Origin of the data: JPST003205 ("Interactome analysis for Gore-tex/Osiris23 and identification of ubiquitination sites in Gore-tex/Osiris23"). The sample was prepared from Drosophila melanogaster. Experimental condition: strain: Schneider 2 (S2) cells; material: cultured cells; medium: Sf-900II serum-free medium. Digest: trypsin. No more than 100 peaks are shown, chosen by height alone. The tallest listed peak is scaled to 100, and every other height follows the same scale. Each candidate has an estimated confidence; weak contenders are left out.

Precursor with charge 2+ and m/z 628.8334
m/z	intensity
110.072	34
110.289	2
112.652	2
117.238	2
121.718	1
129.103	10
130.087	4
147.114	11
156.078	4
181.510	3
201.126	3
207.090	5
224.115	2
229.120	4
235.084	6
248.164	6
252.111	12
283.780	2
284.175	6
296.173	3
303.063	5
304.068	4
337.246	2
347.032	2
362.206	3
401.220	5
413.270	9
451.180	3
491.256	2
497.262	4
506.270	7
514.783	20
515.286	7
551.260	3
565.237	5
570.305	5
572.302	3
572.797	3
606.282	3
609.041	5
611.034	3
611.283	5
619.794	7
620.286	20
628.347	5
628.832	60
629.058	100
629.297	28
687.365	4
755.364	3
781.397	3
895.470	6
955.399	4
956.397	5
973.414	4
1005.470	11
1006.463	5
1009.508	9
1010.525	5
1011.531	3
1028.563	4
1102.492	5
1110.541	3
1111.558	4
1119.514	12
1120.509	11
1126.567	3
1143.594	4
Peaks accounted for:
129.103 → y1-H2O+
130.087 → y1-NH3+
147.114 → y1+
201.126 → a2+
229.120 → b2+
248.164 → y2+
362.206 → y3+
491.256 → y4+
506.270 → y9-NH3++
514.783 → y9++
515.286 → y9++ isotope
570.305 → b5+
572.302 → y10++
687.365 → y6+
895.470 → b8+
1009.508 → b9+
1010.525 → y9-H2O+
1011.531 → y9-H2O+ isotope
1028.563 → y9+
1110.541 → b10+
1126.567 → y10-NH3+
1143.594 → y10+
Top candidate: IDQGRPVENTK [0.99]
Mods: none | Molecular formula: C52H89N17O19 | Calculated mass: 1255.6521 Da | Precursor error: +0.1 ppm | Cleavages seen: 7 of 10 | Protein's organism: Drosophila melanogaster | Measured neutral mass: 1255.652 Da | Order taken from the database: Q3-R5, P6-V7